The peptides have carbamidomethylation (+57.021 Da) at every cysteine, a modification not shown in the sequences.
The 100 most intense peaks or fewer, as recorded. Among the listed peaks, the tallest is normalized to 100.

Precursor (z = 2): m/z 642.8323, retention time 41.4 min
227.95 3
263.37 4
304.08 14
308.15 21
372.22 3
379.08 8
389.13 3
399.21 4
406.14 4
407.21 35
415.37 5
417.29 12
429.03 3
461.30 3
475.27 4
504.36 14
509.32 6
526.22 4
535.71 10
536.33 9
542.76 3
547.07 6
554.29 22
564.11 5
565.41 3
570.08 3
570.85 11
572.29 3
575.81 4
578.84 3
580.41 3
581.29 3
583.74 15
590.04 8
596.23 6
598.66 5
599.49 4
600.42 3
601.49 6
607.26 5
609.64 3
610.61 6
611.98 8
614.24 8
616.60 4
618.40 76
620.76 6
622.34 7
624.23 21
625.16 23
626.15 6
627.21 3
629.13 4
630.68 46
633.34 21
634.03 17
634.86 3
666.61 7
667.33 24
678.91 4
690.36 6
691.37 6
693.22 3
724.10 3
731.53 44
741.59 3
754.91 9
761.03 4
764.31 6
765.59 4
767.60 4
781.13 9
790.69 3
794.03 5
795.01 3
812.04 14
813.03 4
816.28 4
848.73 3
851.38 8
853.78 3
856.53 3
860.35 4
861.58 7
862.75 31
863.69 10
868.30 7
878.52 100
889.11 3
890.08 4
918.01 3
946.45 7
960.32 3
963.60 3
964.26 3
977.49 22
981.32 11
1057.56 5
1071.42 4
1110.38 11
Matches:
1. SGYVFINSIER, 0.99
Chemical formula: C58H89N15O18
Calculated mass: 1283.6510 Da
Intensity explained: 48%
Bond coverage: 9 of 10
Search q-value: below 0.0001
Order taken from the database: S1-G2
Fragment matches: 304.08 is y2 | 417.29 is y3 | 504.36 is y4 | 618.40 is y5 | 731.53 is y6 | 878.52 is y7 | 977.49 is y8 | 570.85 is y9++ | 308.15 is b3 | 407.21 is b4 | 554.29 is b5 | 667.33 is b6 | 868.30 is b8 | 981.32 is b9 | 1110.38 is b10 | 399.21 is y3-H2O | 389.13 is b4-H2O | 536.33 is b5-H2O | 764.31 is b7-NH3 | 851.38 is b8-NH3 | 963.60 is b9-H2O | 634.03 is prec-H2O++

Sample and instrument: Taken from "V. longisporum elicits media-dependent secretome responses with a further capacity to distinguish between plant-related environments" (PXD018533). Organism: Verticillium longisporum. The digest was prepared with trypsin. Acquired on LTQ Orbitrap Velos with CID. MS2 resolution: low (0.5 m/z tolerance).